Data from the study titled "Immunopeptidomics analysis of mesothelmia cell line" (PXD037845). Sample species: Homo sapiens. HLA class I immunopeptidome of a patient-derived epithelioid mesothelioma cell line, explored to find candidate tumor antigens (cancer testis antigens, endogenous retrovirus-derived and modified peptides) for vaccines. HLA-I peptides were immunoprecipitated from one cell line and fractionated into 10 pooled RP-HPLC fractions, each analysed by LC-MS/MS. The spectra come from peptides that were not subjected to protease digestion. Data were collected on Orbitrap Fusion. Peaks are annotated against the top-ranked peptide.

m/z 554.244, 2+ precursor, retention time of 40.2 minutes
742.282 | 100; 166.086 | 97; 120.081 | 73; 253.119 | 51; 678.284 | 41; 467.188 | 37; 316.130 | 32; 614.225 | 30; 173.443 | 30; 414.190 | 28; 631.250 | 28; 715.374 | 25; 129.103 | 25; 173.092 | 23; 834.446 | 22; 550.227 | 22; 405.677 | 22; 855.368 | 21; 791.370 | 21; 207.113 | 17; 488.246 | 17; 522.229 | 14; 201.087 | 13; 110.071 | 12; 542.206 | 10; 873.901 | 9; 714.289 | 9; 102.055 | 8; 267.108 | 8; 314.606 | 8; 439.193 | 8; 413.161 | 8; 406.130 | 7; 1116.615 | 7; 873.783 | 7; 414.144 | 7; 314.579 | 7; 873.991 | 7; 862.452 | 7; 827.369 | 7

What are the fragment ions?
166.086 -> y1 +F, 253.119 -> y2 +S, 201.087 -> b2 +AE, 467.188 -> b4 +EH, 614.225 -> b5 +M(ox), 742.282 -> b6 +Q, 855.368 -> b7 +L, 550.227 -> b5-CH4SO, 678.284 -> b6-CH4SO, 791.370 -> b7-CH4SO, 173.092 -> a2, 439.193 -> a4, 714.289 -> a6, 827.369 -> a7, 267.108 -> internal-EH, 413.161 -> internal-HM(ox)Q, 414.144 -> internal-EHM(ox), 542.206 -> internal-EHM(ox)Q, 102.055 -> E immonium, 110.071 -> H immonium, 120.081 -> F immonium

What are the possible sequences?
AEEHM(ox)QLSF
Confidence: 99%

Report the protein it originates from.
Zinc finger MYM-type protein 3 (ZMYM3, Q14202), residues 1225 to 1233.

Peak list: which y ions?
y1 and y2.

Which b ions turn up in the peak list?
b2, b4, b5, b6 and b7.